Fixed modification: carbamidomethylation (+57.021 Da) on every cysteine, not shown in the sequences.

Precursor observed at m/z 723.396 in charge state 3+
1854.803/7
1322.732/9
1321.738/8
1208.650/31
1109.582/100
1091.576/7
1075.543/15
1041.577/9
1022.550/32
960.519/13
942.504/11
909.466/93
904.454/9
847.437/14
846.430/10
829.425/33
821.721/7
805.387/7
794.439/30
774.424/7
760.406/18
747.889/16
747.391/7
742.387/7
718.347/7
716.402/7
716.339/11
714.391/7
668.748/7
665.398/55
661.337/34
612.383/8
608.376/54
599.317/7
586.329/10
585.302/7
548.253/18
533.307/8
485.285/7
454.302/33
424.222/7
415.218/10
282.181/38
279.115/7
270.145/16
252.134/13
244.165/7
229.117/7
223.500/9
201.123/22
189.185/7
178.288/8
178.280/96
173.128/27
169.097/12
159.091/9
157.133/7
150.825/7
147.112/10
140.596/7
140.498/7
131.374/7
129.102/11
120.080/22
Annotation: 147.112 (y1 +K); 454.302 (y4 +PPI); 608.376 (y6 +PG); 665.398 (y7 +G); 794.439 (y8 +E); 909.466 (y9 +D); 1022.550 (y10 +L); 1109.582 (y11 +S); 1208.650 (y12 +V); 1321.738 (y13 +L); 201.123 (b2 +LS); 716.402 (b7); 847.437 (b8 +M); 960.519 (b9 +L); 129.102 (y1-H2O); 1091.576 (y11-H2O); 282.181 (b3-H2O); 829.425 (b8-H2O); 942.504 (b9-H2O); 1041.577 (b10-H2O); 173.128 (a2); 169.097 (int(PA)); 229.117 (int(LD)); 252.134 (int(PGP)); 270.145 (int(PAT)); 279.115 (int(FM)); 415.218 (int(VSLD)); 548.253 (int(PATFM)); 661.337 (int(PATFML)); 120.080 (immonium F); 1322.732 (y13 isotope)
Candidate sequences:
- LSVPATFMLVSLDEGPGPPIK [0.99]
Intensity explained: 68%
Protein match: Ubiquitin carboxyl-terminal hydrolase 9X (USP9X, Q93008)
Location: 2199-2219
Stretches of unproven order: L1-S2, V3-F7, P16-G17, P18-I20

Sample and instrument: Source species: Homo sapiens. The protease used was trypsin. Fragmentation by HCD; spectra measured on Orbitrap Fusion Lumos.